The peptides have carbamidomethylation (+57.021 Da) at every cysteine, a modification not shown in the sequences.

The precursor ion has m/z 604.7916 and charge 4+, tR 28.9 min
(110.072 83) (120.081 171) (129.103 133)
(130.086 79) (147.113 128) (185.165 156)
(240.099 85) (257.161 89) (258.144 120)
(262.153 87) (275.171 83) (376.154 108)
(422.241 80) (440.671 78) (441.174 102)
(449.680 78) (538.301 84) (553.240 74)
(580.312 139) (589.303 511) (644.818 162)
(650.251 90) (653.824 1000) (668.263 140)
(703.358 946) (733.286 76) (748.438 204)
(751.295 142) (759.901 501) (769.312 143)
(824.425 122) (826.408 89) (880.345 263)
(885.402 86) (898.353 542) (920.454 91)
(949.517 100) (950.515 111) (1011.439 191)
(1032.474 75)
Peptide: EGHTQDTELVETRPAGDGTFQK (99%)
Elemental formula: C101H158N30O39; Intensity explained: 85%; Bond coverage: 12 of 21; Protein match: HLA class I histocompatibility antigen, alpha chain E (HLA-E, P13747); Organism: Homo sapiens; Order not fixed by the main ion series: E1-Q5, T12-R13, P14-D17, G18-T19
Matched peaks: 147.113 -> y1; 275.171 -> y2; 422.241 -> y3; 580.312 -> y5; 920.454 -> y9; 589.303 -> y11 2+; 653.824 -> y12 2+; 703.358 -> y13 2+; 759.901 -> y14 2+; 824.425 -> y15 2+; 553.240 -> b5; 668.263 -> b6; 769.312 -> b7; 898.353 -> b8; 449.680 -> b8 2+; 1011.439 -> b9; 129.103 -> y1-H2O; 130.086 -> y1-NH3; 257.161 -> y2-H2O; 258.144 -> y2-NH3; 644.818 -> y12-H2O 2+; 650.251 -> b6-H2O; 751.295 -> b7-H2O; 376.154 -> b7-H2O 2+; 880.345 -> b8-H2O; 440.671 -> b8-H2O 2+; 441.174 -> b8-NH3 2+; 110.072 -> imm(H); 120.081 -> imm(F)

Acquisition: Species: Homo sapiens. Acquired with HCD fragmentation.